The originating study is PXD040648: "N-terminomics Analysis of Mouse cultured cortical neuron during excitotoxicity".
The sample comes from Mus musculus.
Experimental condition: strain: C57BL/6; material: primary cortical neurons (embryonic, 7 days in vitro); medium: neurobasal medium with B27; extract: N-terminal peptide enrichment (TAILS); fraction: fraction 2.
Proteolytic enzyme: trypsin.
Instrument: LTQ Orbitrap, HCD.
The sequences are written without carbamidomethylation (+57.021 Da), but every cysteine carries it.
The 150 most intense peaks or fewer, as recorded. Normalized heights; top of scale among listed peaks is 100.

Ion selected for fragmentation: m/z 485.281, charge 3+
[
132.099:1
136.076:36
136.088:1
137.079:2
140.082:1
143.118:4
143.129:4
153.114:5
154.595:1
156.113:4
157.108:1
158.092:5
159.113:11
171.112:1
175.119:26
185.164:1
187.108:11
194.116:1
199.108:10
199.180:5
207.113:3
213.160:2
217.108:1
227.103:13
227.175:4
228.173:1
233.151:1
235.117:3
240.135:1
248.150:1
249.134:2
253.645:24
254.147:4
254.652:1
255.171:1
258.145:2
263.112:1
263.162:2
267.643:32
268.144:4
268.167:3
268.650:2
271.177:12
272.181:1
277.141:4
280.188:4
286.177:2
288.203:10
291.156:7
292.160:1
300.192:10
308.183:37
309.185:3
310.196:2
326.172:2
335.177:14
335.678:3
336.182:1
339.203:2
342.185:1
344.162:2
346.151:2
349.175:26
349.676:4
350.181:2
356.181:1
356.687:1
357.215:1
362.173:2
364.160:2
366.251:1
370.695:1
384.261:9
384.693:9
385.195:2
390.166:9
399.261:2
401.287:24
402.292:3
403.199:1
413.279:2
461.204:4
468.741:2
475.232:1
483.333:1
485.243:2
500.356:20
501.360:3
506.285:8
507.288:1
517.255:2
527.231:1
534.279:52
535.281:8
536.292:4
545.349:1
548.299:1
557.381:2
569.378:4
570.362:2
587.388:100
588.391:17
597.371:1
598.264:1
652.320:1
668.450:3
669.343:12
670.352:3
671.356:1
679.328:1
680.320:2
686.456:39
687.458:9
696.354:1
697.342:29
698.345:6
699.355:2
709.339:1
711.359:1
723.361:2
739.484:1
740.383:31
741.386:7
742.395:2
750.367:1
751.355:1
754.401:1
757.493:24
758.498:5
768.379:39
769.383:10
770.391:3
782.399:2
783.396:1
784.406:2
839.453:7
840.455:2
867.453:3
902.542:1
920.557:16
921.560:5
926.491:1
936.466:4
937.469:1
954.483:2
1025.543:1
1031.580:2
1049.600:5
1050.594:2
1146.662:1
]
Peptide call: R(me)HPEYAVSVLLR
Certainty: 85%
Formula: C66H108N20O17; Monoisotopic mass: 1452.8201 Da; Matched intensity: 87%; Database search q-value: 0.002; Protein: Albumin (ALB, P02769); Protein positions: 360-371; Protein's organism: Bos taurus; Observed mass: 1452.821 Da; Order not fixed by the main ion series: R1-H2
Annotation: 136.076: imm Y; 137.079: imm Y iso1; 143.118: internal-AV-CO; 143.129: a1; 154.595: b2++; 157.108: y1-H2O; 158.092: y1-NH3; 159.113: internal-VS-CO; 171.112: internal-AV; 175.119: y1; 185.164: internal-VL-CO; 187.108: internal-VS; 194.116: b3-H2O++; 199.108: internal-PE-CO; 199.180: internal-LL-CO; 213.160: internal-VL; 227.103: internal-PE; 227.175: internal-LL; 235.117: internal-HP; 240.135: internal-AVS-H2O; 258.145: internal-AVS; 267.643: b4++; 268.144: b4++ iso1; 268.167: internal-VSV-H2O; 271.177: y2-NH3; 272.181: y2-NH3 iso1; 280.188: a2; 286.177: internal-VSV; 288.203: y2; 291.156: b2-NH3; 292.160: b2-NH3 iso1; 300.192: internal-SVL; 308.183: b2; 309.185: b2 iso1; 346.151: internal-HPE-H2O; 349.175: b5++; 349.676: b5++ iso1; 357.215: internal-AVSV; 364.160: internal-HPE; 384.261: y3-NH3; 384.693: b6++; 385.195: b6++ iso1; 390.166: internal-PEY; 399.261: internal-VSVL; 401.287: y3; 402.292: y3 iso1; 413.279: internal-SVLL; 461.204: internal-PEYA; 468.741: b8-H2O++; 483.333: y4-NH3; 500.356: y4; 501.360: y4 iso1; 506.285: a4; 507.288: a4 iso1; 517.255: b4-NH3; 534.279: b4; 535.281: b4 iso1; 569.378: y5-H2O; 570.362: y5-NH3; 587.388: y5; 588.391: y5 iso1; 668.450: y6-H2O; 669.343: a5; 670.352: a5 iso1; 671.356: a5 iso2; 679.328: b5-H2O; 680.320: b5-NH3; 686.456: y6; 687.458: y6 iso1; 697.342: b5; 698.345: b5 iso1; 739.484: y7-H2O; 740.383: a6; 741.386: a6 iso1; 742.395: a6 iso2; 750.367: b6-H2O; 751.355: b6-NH3; 757.493: y7; 758.498: y7 iso1; 768.379: b6; 769.383: b6 iso1; 770.391: b6 iso2; 839.453: a7; 840.455: a7 iso1; 867.453: b7; 902.542: y8-H2O; 920.557: y8; 921.560: y8 iso1; 936.466: b8-H2O; 937.469: b8-H2O iso1; 954.483: b8; 1031.580: y9-H2O; 1049.600: y9; 1050.594: y9 iso1; 1146.662: y10